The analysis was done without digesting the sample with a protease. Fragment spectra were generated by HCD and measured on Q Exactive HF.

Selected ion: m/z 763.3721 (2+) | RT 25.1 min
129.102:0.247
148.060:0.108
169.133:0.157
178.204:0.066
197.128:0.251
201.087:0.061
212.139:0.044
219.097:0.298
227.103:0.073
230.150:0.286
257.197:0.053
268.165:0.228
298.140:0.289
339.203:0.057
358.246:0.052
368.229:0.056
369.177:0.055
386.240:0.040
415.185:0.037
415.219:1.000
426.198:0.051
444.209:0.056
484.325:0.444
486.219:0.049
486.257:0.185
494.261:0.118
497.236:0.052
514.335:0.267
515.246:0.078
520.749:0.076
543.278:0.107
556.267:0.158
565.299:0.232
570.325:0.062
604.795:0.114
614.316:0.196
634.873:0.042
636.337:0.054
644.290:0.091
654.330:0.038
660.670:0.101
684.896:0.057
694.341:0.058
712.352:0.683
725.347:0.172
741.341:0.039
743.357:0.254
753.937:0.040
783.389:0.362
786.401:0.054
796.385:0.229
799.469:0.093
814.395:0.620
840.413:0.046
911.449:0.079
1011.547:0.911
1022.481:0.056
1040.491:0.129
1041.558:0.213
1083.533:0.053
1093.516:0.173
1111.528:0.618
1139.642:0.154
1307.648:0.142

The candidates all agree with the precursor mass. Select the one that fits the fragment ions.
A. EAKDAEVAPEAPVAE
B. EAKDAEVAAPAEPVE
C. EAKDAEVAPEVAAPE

The answer is A, EAKDAEVAPEAPVAE. Compare the matched b and y ions: 20 for A, 9 for B and 13 for C.

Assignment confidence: 99%
Peaks accounted for: y4 at 415.22, y7 at 712.35, b8 at 814.40, b11 at 1111.53, y8 at 783.39, y2 at 219.10, internal APE at 298.14, b7 at 743.36, internal PV at 197.13, internal PEAPVA at 565.30, b8-H2O at 796.39, internal VAP at 268.17, y5 at 486.26, b11-H2O at 1093.52, b7-H2O at 725.35, b11++ at 556.27, internal PV-CO at 169.13, b13 at 1307.65, b10 at 1040.49, internal PEAPV at 494.26, b12++ at 604.80, y1 at 148.06, b6 at 644.29, b9 at 911.45, b5 at 515.25, b10++ at 520.75, internal PE at 227.10, b2 at 201.09, y7-H2O at 694.34, internal APVA at 339.20, b4 at 444.21, b10-H2O at 1022.48, internal APEA at 369.18, a8 at 786.40, a11 at 1083.53, b5-H2O at 497.24, b4-H2O at 426.20, b13++ at 654.33, internal DAEV at 415.19
Probable co-eluting peptide: GVTKKPDLSDPVLR (2+), giving b4 at 386.24, y4 at 484.33, b5 at 514.34, y7 at 799.47, y9 at 1011.55, b10 at 1041.56, y10 at 1139.64